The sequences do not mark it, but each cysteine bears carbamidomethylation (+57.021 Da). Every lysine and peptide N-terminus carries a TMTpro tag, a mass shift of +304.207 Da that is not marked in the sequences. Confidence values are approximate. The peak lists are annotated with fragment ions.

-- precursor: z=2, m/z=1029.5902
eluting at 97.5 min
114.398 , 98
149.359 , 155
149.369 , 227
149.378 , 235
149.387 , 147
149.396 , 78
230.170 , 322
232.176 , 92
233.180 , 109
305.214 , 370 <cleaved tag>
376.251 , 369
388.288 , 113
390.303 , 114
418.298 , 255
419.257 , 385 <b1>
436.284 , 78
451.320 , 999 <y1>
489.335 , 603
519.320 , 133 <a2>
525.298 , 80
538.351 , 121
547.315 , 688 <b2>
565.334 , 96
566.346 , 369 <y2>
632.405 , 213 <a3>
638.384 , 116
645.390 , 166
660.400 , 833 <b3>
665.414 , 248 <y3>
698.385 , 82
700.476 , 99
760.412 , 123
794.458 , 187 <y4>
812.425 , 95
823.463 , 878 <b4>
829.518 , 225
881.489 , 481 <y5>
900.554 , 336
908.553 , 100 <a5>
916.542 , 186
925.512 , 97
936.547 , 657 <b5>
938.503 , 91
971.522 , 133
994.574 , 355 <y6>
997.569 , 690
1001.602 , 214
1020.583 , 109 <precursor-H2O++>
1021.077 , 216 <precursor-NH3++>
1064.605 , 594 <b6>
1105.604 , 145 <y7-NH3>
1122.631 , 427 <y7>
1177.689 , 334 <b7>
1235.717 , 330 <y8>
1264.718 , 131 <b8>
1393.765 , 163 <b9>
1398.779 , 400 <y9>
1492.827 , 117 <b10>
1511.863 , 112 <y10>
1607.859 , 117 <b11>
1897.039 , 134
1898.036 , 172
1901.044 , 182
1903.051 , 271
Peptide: NQIYIQLSEVDK - 0.99
Elemental formula: C80[13C]14H154N18[15N]4O28
Calculated mass: 2057.1654 Da
Precursor error: +0.2 ppm
Measured neutral mass: 2057.166 Da

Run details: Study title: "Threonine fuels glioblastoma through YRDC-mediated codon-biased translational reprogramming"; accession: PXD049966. The sample analysed here came from Homo sapiens. The study asks how threonine and the tRNA t6A-modifying enzyme YRDC support elevated translation in glioblastoma stem cells. Proteomes of patient-derived glioblastoma stem cells grown in control or threonine-altered medium were compared using multiplexed TMTpro labelling. Sample conditions: strain: GSC456; material: glioblastoma stem cells; health: glioblastoma; fraction: 04. The protease used was trypsin. Data were collected with HCD fragmentation on Orbitrap Fusion Lumos.